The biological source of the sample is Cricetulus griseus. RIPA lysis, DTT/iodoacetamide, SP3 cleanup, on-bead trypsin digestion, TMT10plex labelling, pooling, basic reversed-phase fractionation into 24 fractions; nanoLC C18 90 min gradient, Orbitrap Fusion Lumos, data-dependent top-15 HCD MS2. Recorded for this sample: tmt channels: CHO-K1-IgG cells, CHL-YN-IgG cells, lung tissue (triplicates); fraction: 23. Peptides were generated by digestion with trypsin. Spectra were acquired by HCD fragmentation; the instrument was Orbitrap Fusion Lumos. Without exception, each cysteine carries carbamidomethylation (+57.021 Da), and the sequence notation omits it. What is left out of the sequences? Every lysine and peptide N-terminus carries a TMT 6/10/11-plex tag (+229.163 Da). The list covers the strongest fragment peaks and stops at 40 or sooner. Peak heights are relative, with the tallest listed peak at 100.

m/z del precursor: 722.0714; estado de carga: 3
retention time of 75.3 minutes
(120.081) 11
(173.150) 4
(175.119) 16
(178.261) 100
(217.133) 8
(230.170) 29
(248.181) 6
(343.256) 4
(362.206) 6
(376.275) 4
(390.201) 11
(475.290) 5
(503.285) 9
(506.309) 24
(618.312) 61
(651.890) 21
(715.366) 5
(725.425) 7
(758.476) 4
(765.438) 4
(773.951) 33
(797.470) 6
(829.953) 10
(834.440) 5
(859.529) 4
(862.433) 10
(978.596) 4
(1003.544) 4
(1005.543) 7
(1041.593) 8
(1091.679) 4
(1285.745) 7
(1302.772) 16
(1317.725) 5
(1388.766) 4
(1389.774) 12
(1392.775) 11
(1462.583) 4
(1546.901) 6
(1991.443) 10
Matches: {"CLDPFPNLKDFLAR": "99%"}
Elemental formula: C94[13C]8H160N22[15N]2O25S
Precursor error: +0.3 ppm
Bonds covered: 9 of 13
Order not fixed by the main ion series: P6-N7, K9-D10, F11-A13
What each peak is:
(120.081) 11 imm(F)
(173.150) 4 unknown
(175.119) 16 y(1)
(178.261) 100 unknown
(217.133) 8 unknown
(230.170) 29 cleaved tag
(248.181) 6 unknown
(343.256) 4 unknown
(362.206) 6 a(1)
(376.275) 4 unknown
(390.201) 11 b(1)
(475.290) 5 a(2)
(503.285) 9 b(2)
(506.309) 24 y(4)
(618.312) 61 b(3)
(651.890) 21 y(9)^2+
(715.366) 5 b(4)
(725.425) 7 y(10)^2+
(758.476) 4 unknown
(765.438) 4 y(11)-NH3^2+
(773.951) 33 y(11)^2+
(797.470) 6 internal-PNLKD
(829.953) 10 b(10)^2+
(834.440) 5 a(5)
(859.529) 4 unknown
(862.433) 10 b(5)
(978.596) 4 y(6)
(1003.544) 4 unknown
(1005.543) 7 unknown
(1041.593) 8 unknown
(1091.679) 4 y(7)
(1285.745) 7 y(9)-NH3
(1302.772) 16 y(9)
(1317.725) 5 unknown
(1388.766) 4 unknown
(1389.774) 12 unknown
(1392.775) 11 unknown
(1462.583) 4 unknown
(1546.901) 6 y(11)
(1991.443) 10 unknown